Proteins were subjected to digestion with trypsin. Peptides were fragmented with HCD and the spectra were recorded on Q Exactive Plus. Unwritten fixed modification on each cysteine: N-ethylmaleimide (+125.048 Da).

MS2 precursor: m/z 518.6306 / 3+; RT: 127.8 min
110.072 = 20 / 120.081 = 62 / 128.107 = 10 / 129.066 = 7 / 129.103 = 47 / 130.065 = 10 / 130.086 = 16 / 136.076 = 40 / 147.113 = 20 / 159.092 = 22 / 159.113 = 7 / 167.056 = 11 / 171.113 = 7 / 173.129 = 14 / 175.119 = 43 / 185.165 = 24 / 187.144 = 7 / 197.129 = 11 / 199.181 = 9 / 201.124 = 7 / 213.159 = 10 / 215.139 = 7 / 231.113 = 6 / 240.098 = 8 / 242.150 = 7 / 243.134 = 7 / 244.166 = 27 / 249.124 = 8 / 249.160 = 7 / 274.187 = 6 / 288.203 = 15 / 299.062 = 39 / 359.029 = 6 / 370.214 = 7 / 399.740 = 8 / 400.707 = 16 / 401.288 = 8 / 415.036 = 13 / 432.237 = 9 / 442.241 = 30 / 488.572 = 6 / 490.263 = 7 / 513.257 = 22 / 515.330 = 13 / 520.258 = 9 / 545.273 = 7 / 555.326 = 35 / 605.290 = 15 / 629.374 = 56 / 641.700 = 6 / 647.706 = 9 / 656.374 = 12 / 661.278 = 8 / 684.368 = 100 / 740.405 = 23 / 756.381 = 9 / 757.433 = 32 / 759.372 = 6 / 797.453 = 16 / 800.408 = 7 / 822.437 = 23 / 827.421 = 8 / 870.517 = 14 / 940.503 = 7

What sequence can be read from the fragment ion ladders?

The precursor has m/z 518.6306 and charge 3+, which gives a neutral mass of 1552.870 Da.

y series, read from the C-terminus, starting from water plus a proton (19.018):
y1 175.119: +156.101 = R
y2 288.203: +113.084 = L/I
y3 401.288: +113.085 = L/I
y4 515.330: +114.042 = N
y5 629.374: +114.044 = N
y6 757.433: +128.059 = Q
y7 870.517: +113.084 = L/I
Subtract the last y ion from the whole peptide (MH+): 683.36 = a gap, not read here

With a proton (1.007) as the starting point, the b ladder from the N-terminus reads:
b? 442.241: +441.234 = a gap, not read here
b? 555.326: +113.085 = L/I
b? 684.368: +129.042 = E
b? 797.453: +113.085 = L/I

What the steps support is [441.234]LELQNNLLR; they leave the rest open. Read L as L or I.

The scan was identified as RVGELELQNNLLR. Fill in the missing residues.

441.234 = RVGE (calculated 441.234)
Peptide mass: 1552.869 Da (calculated).

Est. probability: 99%
Assigned peaks: 175.119 = y1; 288.203 = y2; 401.288 = y3; 442.241 = b4; 515.330 = y4; 555.326 = b5; 629.374 = y5; 656.374 = a6; 684.368 = b6; 740.405 = y6-NH3; 757.433 = y6; 797.453 = b7; 870.517 = y7